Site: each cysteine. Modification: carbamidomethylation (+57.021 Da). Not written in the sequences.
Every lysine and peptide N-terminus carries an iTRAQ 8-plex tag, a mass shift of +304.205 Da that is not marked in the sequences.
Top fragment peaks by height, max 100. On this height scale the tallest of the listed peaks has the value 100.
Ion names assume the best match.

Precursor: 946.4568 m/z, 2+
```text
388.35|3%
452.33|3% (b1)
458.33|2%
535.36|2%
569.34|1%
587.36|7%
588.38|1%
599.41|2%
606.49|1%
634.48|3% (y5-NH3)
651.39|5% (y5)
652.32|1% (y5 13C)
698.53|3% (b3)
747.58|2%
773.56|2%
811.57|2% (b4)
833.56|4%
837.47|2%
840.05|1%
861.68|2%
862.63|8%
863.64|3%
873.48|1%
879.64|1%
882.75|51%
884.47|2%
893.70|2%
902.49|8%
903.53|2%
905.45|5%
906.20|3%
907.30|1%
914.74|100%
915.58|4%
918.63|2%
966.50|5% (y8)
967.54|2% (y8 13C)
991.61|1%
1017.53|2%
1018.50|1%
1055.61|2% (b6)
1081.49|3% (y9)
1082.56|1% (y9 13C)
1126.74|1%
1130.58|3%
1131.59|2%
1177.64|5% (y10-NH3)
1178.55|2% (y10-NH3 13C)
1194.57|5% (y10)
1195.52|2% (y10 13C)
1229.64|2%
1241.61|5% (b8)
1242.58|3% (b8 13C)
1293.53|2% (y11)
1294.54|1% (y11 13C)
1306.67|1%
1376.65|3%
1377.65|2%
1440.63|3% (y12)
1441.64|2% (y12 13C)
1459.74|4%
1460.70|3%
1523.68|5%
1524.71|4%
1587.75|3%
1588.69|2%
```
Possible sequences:
  M[Oxidation]FVLDEADEM[Oxidation]LSR, very likely, 90%
PTMs: oxidation on M1 and oxidation on M10
Molecular formula: C73[13C]7H130N19[15N]O28S2
Calculated monoisotopic mass: 1890.9010 Da
Residues the ladder does not order: A7-D8, E9-R13

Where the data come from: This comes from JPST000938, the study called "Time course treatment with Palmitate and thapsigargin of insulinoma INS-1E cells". Species sampled: Rattus rattus. The digest was prepared with trypsin. Acquisition: CID on LTQ Orbitrap Velos. Fragment tolerance: 0.5 m/z.